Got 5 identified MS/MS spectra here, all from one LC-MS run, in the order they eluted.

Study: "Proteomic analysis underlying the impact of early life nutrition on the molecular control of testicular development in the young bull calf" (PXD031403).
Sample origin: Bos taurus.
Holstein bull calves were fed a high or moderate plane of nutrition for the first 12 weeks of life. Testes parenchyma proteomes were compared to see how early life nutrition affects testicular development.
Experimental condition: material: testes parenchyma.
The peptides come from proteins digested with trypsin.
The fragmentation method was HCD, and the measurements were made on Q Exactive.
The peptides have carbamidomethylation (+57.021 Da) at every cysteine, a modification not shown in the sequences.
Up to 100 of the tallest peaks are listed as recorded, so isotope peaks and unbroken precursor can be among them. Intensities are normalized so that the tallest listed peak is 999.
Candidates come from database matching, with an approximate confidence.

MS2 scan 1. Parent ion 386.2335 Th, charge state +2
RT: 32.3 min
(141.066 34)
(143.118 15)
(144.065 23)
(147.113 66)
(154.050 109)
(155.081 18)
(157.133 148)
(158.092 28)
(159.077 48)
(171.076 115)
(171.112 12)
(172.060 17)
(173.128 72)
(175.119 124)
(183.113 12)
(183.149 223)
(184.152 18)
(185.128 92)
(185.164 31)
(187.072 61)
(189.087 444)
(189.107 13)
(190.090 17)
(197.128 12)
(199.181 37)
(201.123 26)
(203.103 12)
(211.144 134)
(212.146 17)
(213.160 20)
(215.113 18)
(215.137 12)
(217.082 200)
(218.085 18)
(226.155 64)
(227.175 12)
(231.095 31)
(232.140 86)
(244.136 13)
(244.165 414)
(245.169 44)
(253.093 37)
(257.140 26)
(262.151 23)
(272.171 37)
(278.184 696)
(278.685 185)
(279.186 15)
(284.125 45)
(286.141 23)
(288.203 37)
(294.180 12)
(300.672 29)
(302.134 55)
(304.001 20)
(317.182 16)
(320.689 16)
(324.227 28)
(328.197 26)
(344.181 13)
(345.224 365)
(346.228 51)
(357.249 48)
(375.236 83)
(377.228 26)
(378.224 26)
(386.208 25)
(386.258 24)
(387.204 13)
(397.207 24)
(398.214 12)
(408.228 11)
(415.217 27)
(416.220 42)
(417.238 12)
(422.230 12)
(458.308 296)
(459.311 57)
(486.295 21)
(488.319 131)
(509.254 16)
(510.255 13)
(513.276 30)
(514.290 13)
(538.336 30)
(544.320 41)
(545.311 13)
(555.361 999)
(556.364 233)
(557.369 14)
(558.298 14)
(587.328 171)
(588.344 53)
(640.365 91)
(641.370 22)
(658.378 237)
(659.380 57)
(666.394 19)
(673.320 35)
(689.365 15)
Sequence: IATEIPK
Estimated confidence: confident, 99%
Modifications: none
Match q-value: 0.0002
Protein's organism: Bos taurus
Peak annotations: 147.113 y1; 157.133 a2; 185.128 b2; 226.155 y2-H2O; 244.165 y2; 245.169 y2 13C; 284.125 ATE-H2O internal; 302.134 ATE internal; 320.689 y6-H2O++; 344.181 TEI internal; 357.249 y3; 377.228 precursor-H2O++; 397.207 b4-H2O; 398.214 b4-H2O 13C; 415.217 b4; 486.295 y4; 640.365 y6-H2O; 641.370 y6-H2O 13C; 658.378 y6; 659.380 y6 13C

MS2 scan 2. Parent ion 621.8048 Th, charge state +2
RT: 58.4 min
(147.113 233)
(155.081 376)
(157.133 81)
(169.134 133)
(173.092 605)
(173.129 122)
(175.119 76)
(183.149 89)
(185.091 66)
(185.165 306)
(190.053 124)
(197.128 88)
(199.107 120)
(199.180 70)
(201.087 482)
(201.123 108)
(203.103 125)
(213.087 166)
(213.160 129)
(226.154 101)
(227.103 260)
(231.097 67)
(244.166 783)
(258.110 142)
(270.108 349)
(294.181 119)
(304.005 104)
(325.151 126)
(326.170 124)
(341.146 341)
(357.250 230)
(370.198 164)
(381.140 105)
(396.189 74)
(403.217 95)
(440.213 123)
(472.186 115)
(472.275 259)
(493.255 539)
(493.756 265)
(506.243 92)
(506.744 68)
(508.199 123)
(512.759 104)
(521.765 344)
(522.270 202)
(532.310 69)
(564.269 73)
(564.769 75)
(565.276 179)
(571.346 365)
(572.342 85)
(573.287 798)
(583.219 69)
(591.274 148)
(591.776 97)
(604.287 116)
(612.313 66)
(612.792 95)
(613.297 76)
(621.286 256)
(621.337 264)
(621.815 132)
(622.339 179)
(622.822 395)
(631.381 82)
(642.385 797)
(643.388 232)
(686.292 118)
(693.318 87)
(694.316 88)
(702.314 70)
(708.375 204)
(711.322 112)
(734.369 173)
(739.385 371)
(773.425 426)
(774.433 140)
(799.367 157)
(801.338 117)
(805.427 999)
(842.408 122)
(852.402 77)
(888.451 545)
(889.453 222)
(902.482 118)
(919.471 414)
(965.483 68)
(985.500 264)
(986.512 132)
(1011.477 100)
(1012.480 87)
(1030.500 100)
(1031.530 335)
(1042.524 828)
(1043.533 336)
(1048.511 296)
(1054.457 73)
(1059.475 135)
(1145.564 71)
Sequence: AEGPDMAVDLPK
Estimated confidence: confident, 99%
Modifications: none
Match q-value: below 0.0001
Protein's organism: Bos taurus
Peak annotations: 147.113 y1; 173.092 a2; 201.087 b2; 226.154 y2-H2O; 244.166 y2; 258.110 b3; 270.108 GPD internal; 326.170 DLP internal; 357.250 y3; 472.275 y4; 493.255 y9++; 493.756 y9++ 13C; 512.759 y10-H2O++; 521.765 y10++; 522.270 y10++ 13C; 571.346 y5; 583.219 b6-H2O; 642.385 y6; 643.388 y6 13C; 773.425 y7; 774.433 y7 13C; 888.451 y8; 889.453 y8 13C; 985.500 y9; 986.512 y9 13C; 1042.524 y10; 1043.533 y10 13C

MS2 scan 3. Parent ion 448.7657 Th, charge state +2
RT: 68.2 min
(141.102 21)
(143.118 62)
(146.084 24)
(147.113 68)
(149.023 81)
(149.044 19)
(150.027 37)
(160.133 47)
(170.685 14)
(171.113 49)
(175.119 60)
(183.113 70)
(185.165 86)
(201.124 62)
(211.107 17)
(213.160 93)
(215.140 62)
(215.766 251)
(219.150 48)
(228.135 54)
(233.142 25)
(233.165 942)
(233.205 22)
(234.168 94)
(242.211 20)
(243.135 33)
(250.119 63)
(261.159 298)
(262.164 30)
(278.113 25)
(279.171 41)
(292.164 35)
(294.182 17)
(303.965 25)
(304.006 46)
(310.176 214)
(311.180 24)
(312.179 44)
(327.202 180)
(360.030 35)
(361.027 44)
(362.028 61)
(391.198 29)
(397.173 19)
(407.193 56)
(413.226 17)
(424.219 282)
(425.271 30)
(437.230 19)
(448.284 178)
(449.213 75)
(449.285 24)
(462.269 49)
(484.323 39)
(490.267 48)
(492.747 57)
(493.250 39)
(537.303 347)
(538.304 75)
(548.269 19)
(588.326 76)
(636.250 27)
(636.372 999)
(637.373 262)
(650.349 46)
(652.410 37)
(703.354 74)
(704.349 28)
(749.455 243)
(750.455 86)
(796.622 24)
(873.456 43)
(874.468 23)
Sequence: FLVLNYK
Estimated confidence: confident, 99%
Modifications: none
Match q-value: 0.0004
Peak annotations: 147.113 y1; 185.165 LV-CO internal; 213.160 LV internal; 228.135 LN internal; 233.165 a2; 234.168 a2 13C; 250.119 NY-CO internal; 261.159 b2; 262.164 b2 13C; 278.113 NY internal; 292.164 y2-H2O; 310.176 y2; 311.180 y2 13C; 327.202 VLN internal; 391.198 LNY internal; 407.193 y3-NH3; 424.219 y3; 490.267 VLNY internal; 537.303 y4; 538.304 y4 13C; 636.372 y5; 637.373 y5 13C; 749.455 y6; 750.455 y6 13C

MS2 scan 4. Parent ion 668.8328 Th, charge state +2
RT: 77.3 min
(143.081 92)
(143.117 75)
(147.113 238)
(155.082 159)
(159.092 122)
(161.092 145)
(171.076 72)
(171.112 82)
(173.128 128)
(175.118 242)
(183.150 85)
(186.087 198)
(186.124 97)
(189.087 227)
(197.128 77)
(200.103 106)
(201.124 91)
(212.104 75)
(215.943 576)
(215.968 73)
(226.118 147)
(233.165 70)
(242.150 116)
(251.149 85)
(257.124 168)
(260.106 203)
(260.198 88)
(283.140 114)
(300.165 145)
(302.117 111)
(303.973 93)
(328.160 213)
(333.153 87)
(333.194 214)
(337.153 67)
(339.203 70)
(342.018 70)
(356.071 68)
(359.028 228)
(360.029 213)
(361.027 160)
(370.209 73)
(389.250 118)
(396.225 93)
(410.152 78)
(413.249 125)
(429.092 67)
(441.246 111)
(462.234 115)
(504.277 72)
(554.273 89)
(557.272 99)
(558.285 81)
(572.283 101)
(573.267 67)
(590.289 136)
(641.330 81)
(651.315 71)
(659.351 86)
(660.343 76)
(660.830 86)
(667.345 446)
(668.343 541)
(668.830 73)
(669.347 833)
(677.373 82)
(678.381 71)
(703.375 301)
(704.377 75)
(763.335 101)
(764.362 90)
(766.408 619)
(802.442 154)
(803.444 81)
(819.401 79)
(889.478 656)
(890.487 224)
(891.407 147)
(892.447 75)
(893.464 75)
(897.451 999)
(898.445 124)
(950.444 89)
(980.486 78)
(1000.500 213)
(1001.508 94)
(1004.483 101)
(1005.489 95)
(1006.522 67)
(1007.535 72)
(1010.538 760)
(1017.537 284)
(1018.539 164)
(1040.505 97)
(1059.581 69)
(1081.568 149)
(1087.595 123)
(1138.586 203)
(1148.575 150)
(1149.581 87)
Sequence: TSMQSVLQEWK
Estimated confidence: confident, 99%
Modifications: none
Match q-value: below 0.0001
Peak annotations: 147.113 y1; 159.092 immonium W; 161.092 a2; 171.076 b2-H2O; 189.087 b2; 302.117 b3-H2O; 333.194 y2; 462.234 y3; 557.272 LQEW internal; 572.283 y4-H2O; 573.267 y4-NH3; 590.289 y4; 668.830 precursor++; 703.375 y5; 704.377 y5 13C; 802.442 y6; 803.444 y6 13C; 889.478 y7; 890.487 y7 13C; 1000.500 y8-NH3; 1001.508 y8-NH3 13C; 1004.483 b9; 1005.489 b9 13C; 1017.537 y8; 1018.539 y8 13C; 1148.575 y9; 1149.581 y9 13C
Probable second peptide in the scan: GAAGALMVYDITR (2+, m/z 669.35): 175.118 y1; 200.103 b3; 257.124 b4; 328.160 b5; 389.250 y3; 441.246 b6; 504.277 y4; 667.345 y5; 766.408 y6; 897.451 y7; 1010.538 y8; 1081.568 y9; 1138.586 y10

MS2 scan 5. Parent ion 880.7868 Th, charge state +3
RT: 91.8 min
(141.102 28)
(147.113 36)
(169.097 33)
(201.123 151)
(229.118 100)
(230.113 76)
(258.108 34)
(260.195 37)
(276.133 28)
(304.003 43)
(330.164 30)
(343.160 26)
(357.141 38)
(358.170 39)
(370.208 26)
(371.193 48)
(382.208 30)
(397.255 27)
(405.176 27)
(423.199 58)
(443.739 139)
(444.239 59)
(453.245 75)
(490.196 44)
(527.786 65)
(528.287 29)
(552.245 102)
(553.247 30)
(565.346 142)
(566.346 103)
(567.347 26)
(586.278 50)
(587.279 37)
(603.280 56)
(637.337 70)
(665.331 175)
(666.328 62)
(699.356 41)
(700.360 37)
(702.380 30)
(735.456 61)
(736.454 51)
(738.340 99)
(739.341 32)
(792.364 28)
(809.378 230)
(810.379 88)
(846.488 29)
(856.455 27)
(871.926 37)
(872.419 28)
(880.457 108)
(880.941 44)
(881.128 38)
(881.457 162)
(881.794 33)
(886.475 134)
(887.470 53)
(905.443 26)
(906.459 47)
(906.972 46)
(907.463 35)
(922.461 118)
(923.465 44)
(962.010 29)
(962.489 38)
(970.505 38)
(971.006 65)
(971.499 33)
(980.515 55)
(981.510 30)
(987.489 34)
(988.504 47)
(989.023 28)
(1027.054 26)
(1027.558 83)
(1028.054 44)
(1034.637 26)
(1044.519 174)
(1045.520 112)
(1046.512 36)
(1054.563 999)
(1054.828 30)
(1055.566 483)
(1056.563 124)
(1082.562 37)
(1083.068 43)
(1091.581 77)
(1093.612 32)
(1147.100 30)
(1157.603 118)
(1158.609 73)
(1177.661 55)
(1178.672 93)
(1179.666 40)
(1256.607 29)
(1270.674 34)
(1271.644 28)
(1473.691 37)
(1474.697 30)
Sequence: FFQELPGSDPGLNAIPAPSAAASAVGR
Estimated confidence: fairly confident, 90%
Modifications: none
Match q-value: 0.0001
Protein's organism: Bos taurus
Peak annotations: 230.113 SAA internal; 357.141 PGSD internal; 371.193 QEL internal; 382.208 PGLN internal; 405.176 FQE internal; 423.199 b3; 443.739 y10++; 444.239 y10++ 13C; 453.245 PGLNA internal; 527.786 y12++; 528.287 y12++ 13C; 552.245 b4; 553.247 b4 13C; 637.337 a5; 665.331 b5; 702.380 y8; 886.475 y10; 988.504 y22++; 1054.563 y12; 1055.566 y12 13C; 1056.563 y12 13C2; 1473.691 b14; 1474.697 b14 13C